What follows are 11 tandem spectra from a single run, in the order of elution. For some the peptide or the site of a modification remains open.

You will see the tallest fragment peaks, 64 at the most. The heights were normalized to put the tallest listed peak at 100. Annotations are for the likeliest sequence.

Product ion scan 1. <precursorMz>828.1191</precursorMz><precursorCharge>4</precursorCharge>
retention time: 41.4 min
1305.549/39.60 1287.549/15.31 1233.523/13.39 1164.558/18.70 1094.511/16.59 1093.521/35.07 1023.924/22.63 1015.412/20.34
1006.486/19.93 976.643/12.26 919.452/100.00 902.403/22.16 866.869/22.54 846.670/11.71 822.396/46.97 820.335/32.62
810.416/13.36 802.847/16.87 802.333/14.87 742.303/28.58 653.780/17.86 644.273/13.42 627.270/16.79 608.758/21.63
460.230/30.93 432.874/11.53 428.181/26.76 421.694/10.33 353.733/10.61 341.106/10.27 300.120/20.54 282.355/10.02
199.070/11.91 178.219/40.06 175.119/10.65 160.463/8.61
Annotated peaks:
| m/z | ion |
|---|---|
| 822.396 | y7 |
| 919.452 | y8 |
| 460.230 | y8^2 |
| 1006.486 | y9 |
| 1093.521 | y10 |
| 1164.558 | y11 |
| 820.335 | b7 |
| 1305.549 | b12 |
| 802.847 | b15^2 |
| 866.869 | b16^2 |
| 1023.924 | b19^2 |
| 802.333 | b7-H2O |
| 608.758 | b11-H2O^2 |
| 1287.549 | b12-H2O |
| 644.273 | b12-H2O^2 |
| 1015.412 | b19-NH3^2 |
| 300.120 | int(P[+15.9949]GE) |
| 428.181 | int(P[+15.9949]GEQ) |
| 627.270 | int(P[+15.9949]GEQAQ) |
Proposed peptides:
1. EFHHGPDPTDTAP[+15.9949]GEQAQDVASSPPESSFQK	0.35

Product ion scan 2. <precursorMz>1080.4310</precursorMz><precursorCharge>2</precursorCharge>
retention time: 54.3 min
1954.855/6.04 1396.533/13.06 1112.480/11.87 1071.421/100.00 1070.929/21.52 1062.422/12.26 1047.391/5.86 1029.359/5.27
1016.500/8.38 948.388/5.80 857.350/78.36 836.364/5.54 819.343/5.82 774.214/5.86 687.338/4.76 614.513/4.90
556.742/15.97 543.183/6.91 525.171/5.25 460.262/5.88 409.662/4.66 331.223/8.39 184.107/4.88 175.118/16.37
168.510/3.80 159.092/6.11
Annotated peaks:
| m/z | ion |
|---|---|
| 175.118 | y1 |
| 331.223 | y2 |
| 460.262 | y3 |
| 836.364 | y6 |
| 1112.480 | y8 |
| 857.350 | y14^2 |
| 1047.391 | b10 |
| 819.343 | y6-NH3 |
| 948.388 | y7-NH3 |
| 1396.533 | y11-NH3 |
| 543.183 | b6-NH3 |
| 1029.359 | b10-H2O |
| 1070.929 | parent-H2O^2 |
| 1071.421 | parent-NH3^2 |
| 159.092 | imm. W |
Proposed peptides:
1. QMADGGWGEDFESC[+57.0215]EERR picked at isotope +1	0.90

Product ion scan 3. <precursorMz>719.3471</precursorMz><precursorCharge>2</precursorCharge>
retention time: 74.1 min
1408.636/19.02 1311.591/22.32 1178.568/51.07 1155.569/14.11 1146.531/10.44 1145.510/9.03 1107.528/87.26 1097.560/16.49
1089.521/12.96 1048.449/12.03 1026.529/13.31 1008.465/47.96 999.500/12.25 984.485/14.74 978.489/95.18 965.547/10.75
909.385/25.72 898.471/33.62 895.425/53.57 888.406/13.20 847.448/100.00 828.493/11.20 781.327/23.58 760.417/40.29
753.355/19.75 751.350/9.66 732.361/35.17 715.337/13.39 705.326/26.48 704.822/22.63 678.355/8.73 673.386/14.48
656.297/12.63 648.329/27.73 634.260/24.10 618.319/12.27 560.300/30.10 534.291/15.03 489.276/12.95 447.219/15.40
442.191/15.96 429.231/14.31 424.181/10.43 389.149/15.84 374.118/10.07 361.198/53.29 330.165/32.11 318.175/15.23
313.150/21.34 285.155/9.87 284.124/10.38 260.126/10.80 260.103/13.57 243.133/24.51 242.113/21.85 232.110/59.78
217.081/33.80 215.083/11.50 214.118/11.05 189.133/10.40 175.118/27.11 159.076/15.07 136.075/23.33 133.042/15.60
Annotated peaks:
| m/z | ion |
|---|---|
| 175.118 | y1 |
| 318.175 | y2 |
| 447.219 | y3 |
| 560.300 | y4 |
| 673.386 | y5 |
| 760.417 | y6 |
| 847.448 | y7 |
| 978.489 | y8 |
| 1107.528 | y9 |
| 1178.568 | y10 |
| 159.076 | b2 |
| 260.126 | b3 |
| 1089.521 | y9-H2O |
| 242.113 | b3-H2O |
| 313.150 | b4-H2O |
| 442.191 | b5-H2O |
Proposed peptides:
1. TGTAEMSSILEE[+14.0157]R	0.70
2. TGTAEMSSILEER[+14.0157]	0.15
The fragments leave the site open.

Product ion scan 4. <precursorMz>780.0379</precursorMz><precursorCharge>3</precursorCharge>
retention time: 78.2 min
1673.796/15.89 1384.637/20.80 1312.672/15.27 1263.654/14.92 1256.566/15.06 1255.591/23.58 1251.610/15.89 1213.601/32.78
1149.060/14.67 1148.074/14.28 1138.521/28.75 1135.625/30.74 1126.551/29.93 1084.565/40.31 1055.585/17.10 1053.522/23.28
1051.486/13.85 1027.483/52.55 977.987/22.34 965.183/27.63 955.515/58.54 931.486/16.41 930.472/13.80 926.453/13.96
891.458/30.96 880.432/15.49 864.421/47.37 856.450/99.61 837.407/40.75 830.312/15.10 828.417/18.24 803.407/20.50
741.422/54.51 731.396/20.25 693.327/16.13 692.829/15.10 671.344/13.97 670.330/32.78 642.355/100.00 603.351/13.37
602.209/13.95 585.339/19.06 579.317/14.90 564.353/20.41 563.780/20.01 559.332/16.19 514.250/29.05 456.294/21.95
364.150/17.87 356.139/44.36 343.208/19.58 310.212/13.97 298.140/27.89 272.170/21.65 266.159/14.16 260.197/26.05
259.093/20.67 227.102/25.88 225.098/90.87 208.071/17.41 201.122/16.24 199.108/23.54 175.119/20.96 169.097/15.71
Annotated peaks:
| m/z | ion |
|---|---|
| 260.197 | y2 |
| 1135.625 | y10 |
| 926.453 | y17^2 |
| 225.098 | b2 |
| 356.139 | b3 |
| 602.209 | b5 |
| 830.312 | b7 |
| 603.351 | y5-H2O |
Proposed peptides:
1. SHMMDVQ[+0.9840]GSTQDSAIKDFVLK	0.70

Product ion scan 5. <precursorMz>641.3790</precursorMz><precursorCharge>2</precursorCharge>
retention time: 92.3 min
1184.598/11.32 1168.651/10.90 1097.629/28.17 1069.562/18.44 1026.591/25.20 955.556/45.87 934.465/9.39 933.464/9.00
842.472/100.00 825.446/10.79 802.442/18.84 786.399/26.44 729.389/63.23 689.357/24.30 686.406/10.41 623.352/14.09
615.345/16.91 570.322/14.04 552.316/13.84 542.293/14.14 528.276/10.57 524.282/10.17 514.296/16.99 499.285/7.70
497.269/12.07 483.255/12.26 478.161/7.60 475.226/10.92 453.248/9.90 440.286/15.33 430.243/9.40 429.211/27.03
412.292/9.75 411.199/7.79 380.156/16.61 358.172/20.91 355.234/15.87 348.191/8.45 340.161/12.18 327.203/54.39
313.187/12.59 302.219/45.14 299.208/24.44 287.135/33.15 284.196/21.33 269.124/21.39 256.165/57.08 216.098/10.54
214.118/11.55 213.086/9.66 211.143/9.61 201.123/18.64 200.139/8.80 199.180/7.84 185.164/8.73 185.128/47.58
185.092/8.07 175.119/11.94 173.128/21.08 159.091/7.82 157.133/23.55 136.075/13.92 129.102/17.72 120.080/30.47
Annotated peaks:
| m/z | ion |
|---|---|
| 302.219 | y2 |
| 514.296 | y4 |
| 615.345 | y5 |
| 729.389 | y6 |
| 842.472 | y7 |
| 955.556 | y8 |
| 1026.591 | y9 |
| 1097.629 | y10 |
| 185.128 | b2 |
| 256.165 | b3 |
| 327.203 | b4 |
| 440.286 | b5 |
| 497.269 | y4-NH3 |
| 825.446 | y7-NH3 |
| 157.133 | a2 |
| 299.208 | a4 |
| 412.292 | a5 |
| 185.092 | int(PD-CO) |
| 213.086 | int(PD) |
| 214.118 | int(AAA) |
| 216.098 | int(NT) |
Proposed peptides:
1. IAAAILNTPDLR[+14.0157]	0.50
2. IAAAILNTPD[+14.0157]LR	0.15
The fragments leave the site open.

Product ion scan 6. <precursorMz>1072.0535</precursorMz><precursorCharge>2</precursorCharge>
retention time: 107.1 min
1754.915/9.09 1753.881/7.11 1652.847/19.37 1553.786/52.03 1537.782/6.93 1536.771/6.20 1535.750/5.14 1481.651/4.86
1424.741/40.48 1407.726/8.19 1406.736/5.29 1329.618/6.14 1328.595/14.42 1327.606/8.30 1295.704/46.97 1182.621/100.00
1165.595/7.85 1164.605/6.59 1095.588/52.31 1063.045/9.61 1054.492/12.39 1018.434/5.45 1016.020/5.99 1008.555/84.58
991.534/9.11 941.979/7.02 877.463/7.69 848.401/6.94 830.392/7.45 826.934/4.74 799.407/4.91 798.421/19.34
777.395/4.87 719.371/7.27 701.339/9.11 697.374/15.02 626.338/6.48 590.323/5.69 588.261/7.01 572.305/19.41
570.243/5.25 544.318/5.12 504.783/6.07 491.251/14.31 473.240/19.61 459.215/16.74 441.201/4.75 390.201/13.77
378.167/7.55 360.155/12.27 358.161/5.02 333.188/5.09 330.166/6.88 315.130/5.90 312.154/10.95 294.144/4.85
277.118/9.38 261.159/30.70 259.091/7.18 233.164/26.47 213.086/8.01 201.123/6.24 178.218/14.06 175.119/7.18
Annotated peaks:
| m/z | ion |
|---|---|
| 175.119 | y1 |
| 333.188 | y3 |
| 626.338 | y5 |
| 697.374 | y6 |
| 798.421 | y7 |
| 1008.555 | y9 |
| 504.783 | y9^2 |
| 1095.588 | y10 |
| 1182.621 | y11 |
| 1295.704 | y12 |
| 1424.741 | y13 |
| 1553.786 | y14 |
| 777.395 | y14^2 |
| 1652.847 | y15 |
| 826.934 | y15^2 |
| 1753.881 | y16 |
| 877.463 | y16^2 |
| 941.979 | y17^2 |
| 261.159 | b2 |
| 390.201 | b3 |
| 491.251 | b4 |
| 590.323 | b5 |
| 719.371 | b6 |
| 848.401 | b7 |
| 991.534 | y9-NH3 |
| 1164.605 | y11-H2O |
| 1165.595 | y11-NH3 |
| 1406.736 | y13-H2O |
| 1407.726 | y13-NH3 |
| 1536.771 | y14-NH3 |
| 473.240 | b4-H2O |
| 572.305 | b5-H2O |
| 701.339 | b6-H2O |
| 830.392 | b7-H2O |
| 233.164 | a2 |
| 1063.045 | parent-H2O^2 |
| 201.123 | int(TV) |
| 259.091 | int(EE) |
| 277.118 | int(FE) |
| 312.154 | int(ETV-H2O) |
| 330.166 | int(ETV) |
| 358.161 | int(VEE) |
| 360.155 | int(FET-H2O) |
| 378.167 | int(FET) |
| 1537.782 | y14-NH3 13C |
Proposed peptides:
1. LFETVEELSSPLTAH[+57.0215]VTGR	0.75

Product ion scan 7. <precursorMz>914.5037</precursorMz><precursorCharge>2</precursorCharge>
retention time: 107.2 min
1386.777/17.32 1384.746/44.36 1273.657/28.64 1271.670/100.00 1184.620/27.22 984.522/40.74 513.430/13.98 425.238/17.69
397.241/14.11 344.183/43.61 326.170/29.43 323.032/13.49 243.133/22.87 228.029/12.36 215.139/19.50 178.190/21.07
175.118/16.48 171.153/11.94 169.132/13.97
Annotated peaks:
| m/z | ion |
|---|---|
| 175.118 | y1 |
| 984.522 | y7 |
| 1184.620 | y9 |
| 1271.670 | y10 |
| 1384.746 | y11 |
| 243.133 | b2 |
| 344.183 | b3 |
| 326.170 | b3-H2O |
| 425.238 | b4-H2O |
| 215.139 | a2 |
Proposed peptides:
1. LETVISSIYYQLNKR picked at isotope +1	0.99

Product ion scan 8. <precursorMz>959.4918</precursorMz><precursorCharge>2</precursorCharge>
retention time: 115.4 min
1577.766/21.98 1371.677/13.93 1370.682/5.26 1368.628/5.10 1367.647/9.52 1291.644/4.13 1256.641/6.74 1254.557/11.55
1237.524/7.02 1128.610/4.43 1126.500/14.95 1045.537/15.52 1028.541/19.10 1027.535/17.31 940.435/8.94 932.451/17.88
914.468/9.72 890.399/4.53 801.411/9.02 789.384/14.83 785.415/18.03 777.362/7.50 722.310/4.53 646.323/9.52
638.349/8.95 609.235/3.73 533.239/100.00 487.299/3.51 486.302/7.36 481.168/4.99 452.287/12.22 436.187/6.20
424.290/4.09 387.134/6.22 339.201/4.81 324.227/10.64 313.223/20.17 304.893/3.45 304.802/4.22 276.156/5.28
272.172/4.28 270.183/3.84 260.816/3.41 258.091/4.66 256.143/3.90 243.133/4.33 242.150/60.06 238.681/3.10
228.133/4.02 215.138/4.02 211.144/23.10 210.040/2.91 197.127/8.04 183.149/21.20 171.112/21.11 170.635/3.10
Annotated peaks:
| m/z | ion |
|---|---|
| 276.156 | y2 |
| 436.187 | y3 |
| 533.239 | y4 |
| 646.323 | y5 |
| 777.362 | y6 |
| 940.435 | y7 |
| 1126.500 | y9 |
| 1254.557 | y10 |
| 1367.647 | y11 |
| 1577.766 | y13 |
| 789.384 | y13^2 |
| 171.112 | b2 |
| 242.150 | b3 |
| 1237.524 | y10-NH3 |
| 183.149 | int(PL-CO) |
| 197.127 | int(VP) |
| 211.144 | int(PL) |
| 228.133 | int(GAV) |
| 258.091 | int(PC[+57.0215]) |
| 324.227 | int(PLI) |
| 387.134 | int(PC[+57.0215]E) |
| 452.287 | int(PLIQ) |
| 638.349 | int(PLIQGE) |
Proposed peptides:
1. IGAVPLIQGEYMIPC[+57.0215]EK	0.99

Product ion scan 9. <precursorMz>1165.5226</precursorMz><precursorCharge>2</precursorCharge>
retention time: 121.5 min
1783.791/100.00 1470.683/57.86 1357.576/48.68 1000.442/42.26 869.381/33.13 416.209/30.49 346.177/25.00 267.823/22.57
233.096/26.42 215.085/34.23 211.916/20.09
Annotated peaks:
| m/z | ion |
|---|---|
| 869.381 | y7 |
| 1000.442 | y8 |
| 1357.576 | y11 |
| 1470.683 | y12 |
| 1783.791 | y15 |
| 233.096 | b2 |
| 346.177 | b3 |
| 215.085 | b2-H2O |
Proposed peptides:
1. MTLSNPSELDELMSE[+14.0157]EAYEK	0.10
2. MTLSNPSELDELMSEE[+14.0157]AYEK	0.10
3. MTLSNPSELDELMSEEAYE[+14.0157]K	0.10
The fragments leave the site open.

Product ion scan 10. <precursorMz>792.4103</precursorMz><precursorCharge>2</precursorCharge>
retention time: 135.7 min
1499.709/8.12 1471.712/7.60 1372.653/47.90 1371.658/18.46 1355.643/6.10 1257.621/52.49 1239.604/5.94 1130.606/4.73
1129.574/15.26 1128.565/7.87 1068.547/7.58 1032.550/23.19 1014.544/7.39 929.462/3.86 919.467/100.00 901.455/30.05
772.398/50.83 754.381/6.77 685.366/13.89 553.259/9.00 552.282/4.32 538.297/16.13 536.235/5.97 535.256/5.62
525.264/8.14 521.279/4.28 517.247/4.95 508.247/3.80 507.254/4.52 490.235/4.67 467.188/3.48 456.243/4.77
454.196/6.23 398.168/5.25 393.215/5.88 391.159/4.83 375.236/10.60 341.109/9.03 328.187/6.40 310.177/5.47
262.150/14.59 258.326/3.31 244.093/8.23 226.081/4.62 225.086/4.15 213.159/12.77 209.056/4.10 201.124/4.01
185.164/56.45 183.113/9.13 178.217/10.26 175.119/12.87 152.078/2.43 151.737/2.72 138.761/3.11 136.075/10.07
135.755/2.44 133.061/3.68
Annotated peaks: no assignments
Proposed peptides: no peptide assigned

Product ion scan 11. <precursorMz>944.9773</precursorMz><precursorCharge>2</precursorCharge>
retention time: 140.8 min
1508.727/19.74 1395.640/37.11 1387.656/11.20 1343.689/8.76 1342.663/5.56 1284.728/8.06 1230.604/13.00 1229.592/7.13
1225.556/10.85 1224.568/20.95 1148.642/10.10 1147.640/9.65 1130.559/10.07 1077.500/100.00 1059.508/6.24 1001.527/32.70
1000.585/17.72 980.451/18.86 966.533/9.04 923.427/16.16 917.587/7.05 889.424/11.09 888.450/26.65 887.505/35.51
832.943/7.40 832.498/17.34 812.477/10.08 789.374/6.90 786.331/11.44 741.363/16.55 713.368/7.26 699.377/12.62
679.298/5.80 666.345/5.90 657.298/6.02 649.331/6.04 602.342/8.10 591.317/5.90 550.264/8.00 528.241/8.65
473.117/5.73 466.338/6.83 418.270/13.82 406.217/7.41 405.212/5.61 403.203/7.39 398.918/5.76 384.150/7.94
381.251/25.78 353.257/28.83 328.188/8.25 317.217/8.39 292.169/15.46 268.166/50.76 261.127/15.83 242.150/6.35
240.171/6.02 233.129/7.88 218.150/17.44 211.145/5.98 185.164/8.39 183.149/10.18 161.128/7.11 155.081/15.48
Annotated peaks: no assignments
Proposed peptides: no confident match

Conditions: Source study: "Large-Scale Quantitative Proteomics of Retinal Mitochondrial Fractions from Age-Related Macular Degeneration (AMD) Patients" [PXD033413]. The sample comes from Homo sapiens. Conditions of this sample: material: retinal pigment epithelium, organelle-enriched fraction; clinical group: early AMD (Minnesota Grading System stage 2). The digesting enzyme was trypsin. Analysis was carried out on Orbitrap Fusion Lumos.